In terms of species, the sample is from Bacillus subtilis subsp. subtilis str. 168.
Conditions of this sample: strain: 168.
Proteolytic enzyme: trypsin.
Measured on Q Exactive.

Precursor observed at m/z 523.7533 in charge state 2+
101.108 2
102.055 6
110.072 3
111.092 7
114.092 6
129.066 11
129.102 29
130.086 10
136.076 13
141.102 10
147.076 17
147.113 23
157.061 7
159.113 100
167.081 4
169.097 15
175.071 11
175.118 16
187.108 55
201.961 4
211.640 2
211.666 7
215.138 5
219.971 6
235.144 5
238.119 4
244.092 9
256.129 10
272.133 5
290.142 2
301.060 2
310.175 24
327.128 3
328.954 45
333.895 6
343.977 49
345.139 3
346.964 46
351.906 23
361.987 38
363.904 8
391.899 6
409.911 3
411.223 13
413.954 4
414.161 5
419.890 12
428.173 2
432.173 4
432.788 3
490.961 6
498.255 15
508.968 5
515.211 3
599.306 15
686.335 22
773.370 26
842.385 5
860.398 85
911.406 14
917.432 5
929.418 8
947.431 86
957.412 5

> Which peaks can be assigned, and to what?
147.113 -> y1 | 310.175 -> y2 | 411.223 -> y3 | 498.255 -> y4 | 599.306 -> y5 | 686.335 -> y6 | 773.370 -> y7 | 860.398 -> y8 | 947.431 -> y9 | 187.108 -> b2 | 129.102 -> y1-H2O | 130.086 -> y1-NH3 | 842.385 -> y8-H2O | 929.418 -> y9-H2O | 169.097 -> b2-H2O | 256.129 -> b3-H2O | 159.113 -> a2 | 147.076 -> internal SS-CO | 157.061 -> internal SS-H2O | 175.071 -> internal SS | 101.108 -> K immonium | 136.076 -> Y immonium

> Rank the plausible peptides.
{"VSSSSTSTYK": "very strong, 99%"}

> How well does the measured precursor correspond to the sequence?
The deviation from the calculated m/z of 523.7537 is -0.7 ppm.